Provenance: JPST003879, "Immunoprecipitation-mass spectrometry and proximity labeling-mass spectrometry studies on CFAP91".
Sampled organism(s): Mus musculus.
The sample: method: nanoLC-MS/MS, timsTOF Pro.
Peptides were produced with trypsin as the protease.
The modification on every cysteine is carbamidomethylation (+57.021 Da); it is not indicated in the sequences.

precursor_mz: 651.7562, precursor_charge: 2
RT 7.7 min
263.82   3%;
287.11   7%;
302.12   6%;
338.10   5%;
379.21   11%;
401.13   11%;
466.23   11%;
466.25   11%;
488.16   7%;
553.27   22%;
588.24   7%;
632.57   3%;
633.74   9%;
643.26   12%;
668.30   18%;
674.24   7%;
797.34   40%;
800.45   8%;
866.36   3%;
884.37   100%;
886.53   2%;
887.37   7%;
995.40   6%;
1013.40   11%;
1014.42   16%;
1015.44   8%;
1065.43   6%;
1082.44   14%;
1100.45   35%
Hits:
* SDSESEDSSGFR 99%
Modifications: none
Elemental formula: C50H75N15O26
Precursor error: -2.2 ppm
Share of listed intensity explained: 71%
Bond coverage: 8 of 11
Protein: Cylicin-1 (Cylc1, A0A1B0GR13)
Measured neutral mass: 1301.498 Da
Order taken from the database: S1-D2, G10-R12
Explained peaks: y8 = 884.37, y7 = 797.34, y10 = 1100.45, y5 = 553.27, y6 = 668.30, y10-H2O = 1082.44, y3 = 379.21, y9 = 1013.40, b4-H2O = 401.13, y4 = 466.25, b5-H2O = 488.16, y9-H2O = 995.40, y8-H2O = 866.36